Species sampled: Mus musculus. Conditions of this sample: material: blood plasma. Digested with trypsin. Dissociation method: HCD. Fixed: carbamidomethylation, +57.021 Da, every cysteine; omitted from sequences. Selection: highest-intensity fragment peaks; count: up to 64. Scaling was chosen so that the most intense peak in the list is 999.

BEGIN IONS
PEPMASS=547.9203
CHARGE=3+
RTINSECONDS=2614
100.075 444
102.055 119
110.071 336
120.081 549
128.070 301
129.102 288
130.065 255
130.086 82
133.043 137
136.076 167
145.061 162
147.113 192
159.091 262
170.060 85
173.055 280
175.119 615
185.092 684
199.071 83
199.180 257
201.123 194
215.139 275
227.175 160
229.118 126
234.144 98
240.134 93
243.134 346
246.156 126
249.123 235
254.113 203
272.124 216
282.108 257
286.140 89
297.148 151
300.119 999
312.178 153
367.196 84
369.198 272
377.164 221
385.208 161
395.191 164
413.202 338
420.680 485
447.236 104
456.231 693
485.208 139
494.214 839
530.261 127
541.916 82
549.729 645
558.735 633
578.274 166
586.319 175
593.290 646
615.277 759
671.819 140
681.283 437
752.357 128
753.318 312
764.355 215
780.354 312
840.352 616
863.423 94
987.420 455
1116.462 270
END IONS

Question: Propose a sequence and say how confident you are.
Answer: (+27.99)-VGDLLEFSCHSGHR - very likely, 85%; else none of these - long shot, 15%

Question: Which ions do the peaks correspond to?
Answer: 175.119 is y1, 312.178 is y2, 369.198 is y3, 456.231 is y4, 593.290 is y5, 297.148 is y5^2, 753.318 is y6, 377.164 is y6^2, 840.352 is y7, 420.680 is y7^2, 987.420 is y8, 494.214 is y8^2, 1116.462 is y9, 558.735 is y9^2, 615.277 is y10^2, 671.819 is y11^2, 128.070 is b1, 185.092 is b2, 300.119 is b3, 413.202 is b4, 485.208 is y8-18^2, 549.729 is y9-18^2, 282.108 is b3-18, 395.191 is b4-18, 100.075 is a1, 272.124 is a3, 385.208 is a4, 541.916 is precursor-18^3, 145.061 is int(SG), 173.055 is int(GD), 199.180 is int(LL-28), 201.123 is int(DL-28), 215.139 is int(LE-28), 227.175 is int(LL), 229.118 is int(DL), 243.134 is int(LE), 286.140 is int(GDL), 102.055 is immonium E, 110.071 is immonium H, 120.081 is immonium F, 133.043 is immonium C(cam)